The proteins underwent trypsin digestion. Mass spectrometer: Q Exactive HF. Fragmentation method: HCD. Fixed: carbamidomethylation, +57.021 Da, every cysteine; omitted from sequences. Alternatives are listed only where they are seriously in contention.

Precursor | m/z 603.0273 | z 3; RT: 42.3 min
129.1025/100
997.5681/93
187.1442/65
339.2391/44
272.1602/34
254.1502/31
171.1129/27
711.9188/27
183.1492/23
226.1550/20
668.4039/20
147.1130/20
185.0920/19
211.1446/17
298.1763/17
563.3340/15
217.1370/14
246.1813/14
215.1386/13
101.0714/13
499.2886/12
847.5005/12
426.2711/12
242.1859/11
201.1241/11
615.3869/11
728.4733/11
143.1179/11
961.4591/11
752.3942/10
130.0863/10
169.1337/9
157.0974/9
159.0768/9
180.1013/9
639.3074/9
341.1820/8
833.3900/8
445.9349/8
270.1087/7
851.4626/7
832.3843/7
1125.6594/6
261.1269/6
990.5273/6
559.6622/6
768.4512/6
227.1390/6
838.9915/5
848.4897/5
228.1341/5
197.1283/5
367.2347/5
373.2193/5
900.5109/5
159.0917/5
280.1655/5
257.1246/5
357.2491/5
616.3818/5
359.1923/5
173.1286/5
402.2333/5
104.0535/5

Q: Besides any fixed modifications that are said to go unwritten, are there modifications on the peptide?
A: None.

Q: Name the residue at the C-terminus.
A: That is lysine (K).

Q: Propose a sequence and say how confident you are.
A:
1. LGTLSPLKPGDLGAQIVK, 99%

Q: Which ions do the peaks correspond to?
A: y1 = 147.1130 | y2 = 246.1813 | y6 = 615.3869 | y7 = 728.4733 | y9 = 900.5109 | y10 = 997.5681 | y10^2 = 499.2886 | y11 = 1125.6594 | y11^2 = 563.3340 | y13^2 = 668.4039 | y14^2 = 711.9188 | y17^2 = 847.5005 | b2 = 171.1129 | b3 = 272.1602 | y1-18 = 129.1025 | y1-17 = 130.0863 | y17-17^2 = 838.9915 | b3-18 = 254.1502 | b4-18 = 367.2347 | a2 = 143.1179 | int(GAQ) = 257.1246 | int(PGD) = 270.1087 | int(LSP-18) = 280.1655 | int(LSP) = 298.1763 | int(PLK) = 339.2391 | int(GTLS) = 359.1923 | int(SPLK) = 426.2711 | Q immonium = 101.0714

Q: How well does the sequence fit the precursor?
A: Theory gives m/z 603.0278; the error is then -0.8 ppm.